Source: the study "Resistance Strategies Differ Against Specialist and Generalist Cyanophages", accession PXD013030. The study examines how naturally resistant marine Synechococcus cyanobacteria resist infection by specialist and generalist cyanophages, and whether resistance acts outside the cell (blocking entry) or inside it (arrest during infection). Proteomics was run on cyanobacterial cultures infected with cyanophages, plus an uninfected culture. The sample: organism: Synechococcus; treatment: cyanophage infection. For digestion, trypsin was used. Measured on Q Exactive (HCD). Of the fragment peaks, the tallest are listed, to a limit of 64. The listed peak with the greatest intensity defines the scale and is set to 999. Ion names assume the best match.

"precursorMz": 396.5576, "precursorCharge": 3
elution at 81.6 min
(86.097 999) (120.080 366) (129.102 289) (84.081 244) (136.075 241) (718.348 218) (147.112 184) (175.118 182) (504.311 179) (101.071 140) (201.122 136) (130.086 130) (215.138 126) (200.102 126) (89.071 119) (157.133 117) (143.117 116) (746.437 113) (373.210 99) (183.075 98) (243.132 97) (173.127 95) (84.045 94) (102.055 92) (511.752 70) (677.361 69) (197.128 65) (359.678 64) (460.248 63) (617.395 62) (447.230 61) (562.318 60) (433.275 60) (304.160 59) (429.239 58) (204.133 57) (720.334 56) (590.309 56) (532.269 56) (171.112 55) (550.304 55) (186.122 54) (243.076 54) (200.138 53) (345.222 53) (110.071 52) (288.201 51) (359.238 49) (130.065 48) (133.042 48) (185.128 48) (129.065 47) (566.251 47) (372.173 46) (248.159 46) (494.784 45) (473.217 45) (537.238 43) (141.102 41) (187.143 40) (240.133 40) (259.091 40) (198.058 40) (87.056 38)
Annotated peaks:
imm L/I	86.097
y1-H2O	129.102
imm K-NH3	84.081
y1	147.112
y4	504.311
imm Q	101.071
y1-NH3	130.086
b2	200.102
y6	746.437
b2-NH3	183.075
imm E-H2O	84.045
imm E	102.055
y5	617.395
y3	433.275
y7-H2O++	429.239
y9-NH3++	550.304
int(LEE)	372.173
y2	248.159
y8++	494.784
Match: AQLEEIAK(+57.02)TK
Estimated confidence: high
Modifications: carbamidomethylation on K8
Formula: C51H90N14O18
Calculated mass: 1186.6558 Da
Bonds covered: 7 of 9
Observed mass: 1186.651 Da